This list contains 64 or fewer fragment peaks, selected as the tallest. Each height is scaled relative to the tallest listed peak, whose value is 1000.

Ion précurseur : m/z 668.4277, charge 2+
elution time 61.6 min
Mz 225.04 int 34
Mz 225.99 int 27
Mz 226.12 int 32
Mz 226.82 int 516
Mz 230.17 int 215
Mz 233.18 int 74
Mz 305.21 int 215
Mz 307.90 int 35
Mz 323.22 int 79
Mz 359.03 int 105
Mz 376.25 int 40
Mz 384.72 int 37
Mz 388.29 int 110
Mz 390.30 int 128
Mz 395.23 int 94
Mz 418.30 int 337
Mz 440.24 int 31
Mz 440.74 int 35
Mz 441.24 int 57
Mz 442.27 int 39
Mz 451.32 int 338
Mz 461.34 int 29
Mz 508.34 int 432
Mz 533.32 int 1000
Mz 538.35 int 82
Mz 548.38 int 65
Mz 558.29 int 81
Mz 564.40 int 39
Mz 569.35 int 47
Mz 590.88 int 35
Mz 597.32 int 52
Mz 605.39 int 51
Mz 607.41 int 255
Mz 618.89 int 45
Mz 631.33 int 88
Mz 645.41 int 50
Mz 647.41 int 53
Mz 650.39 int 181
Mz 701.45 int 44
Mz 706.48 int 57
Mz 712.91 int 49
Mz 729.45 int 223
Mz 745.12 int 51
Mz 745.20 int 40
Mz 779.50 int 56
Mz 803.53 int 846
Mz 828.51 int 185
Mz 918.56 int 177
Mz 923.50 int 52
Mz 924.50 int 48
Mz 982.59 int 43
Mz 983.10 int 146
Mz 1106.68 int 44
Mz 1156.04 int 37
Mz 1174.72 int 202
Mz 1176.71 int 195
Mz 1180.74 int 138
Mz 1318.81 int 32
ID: [TMTpro]-LDPVVGK[TMTpro] (prob. 0.99)
PTMs: a TMTpro tag on the N-terminus and a TMTpro tag on K7; Molecular formula: C49[13C]14H108N10[15N]4O16; Intensity explained: 54%; From protein: Uncharacterized protein (Bd2058, Q6MLF3); Location: 168-174; Neutral mass: 1334.841 Da
Peak assignments:
| m/z | ion |
|---|---|
| 305.21 | whole tag |
| 390.30 | a1 |
| 418.30 | b1 |
| 451.32 | y1 |
| 508.34 | y2 |
| 533.32 | b2 |
| 607.41 | y3 |
| 701.45 | a4 |
| 706.48 | y4 |
| 729.45 | b4 |
| 803.53 | y5 |
| 828.51 | b5 |
| 918.56 | y6 |

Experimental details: Sample species: Bdellovibrio bacteriovorus HD100. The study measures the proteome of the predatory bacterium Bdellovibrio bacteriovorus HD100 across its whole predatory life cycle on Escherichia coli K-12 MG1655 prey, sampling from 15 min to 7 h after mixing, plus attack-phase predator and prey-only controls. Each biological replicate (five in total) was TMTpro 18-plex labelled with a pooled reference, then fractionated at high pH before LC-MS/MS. Experimental condition: strain: HD100 and K-12 MG1655; material: cell pellet; genotype: wild type; medium: Ca/HEPES buffer. Digested with trypsin. Instrument for these spectra: Orbitrap Fusion Lumos.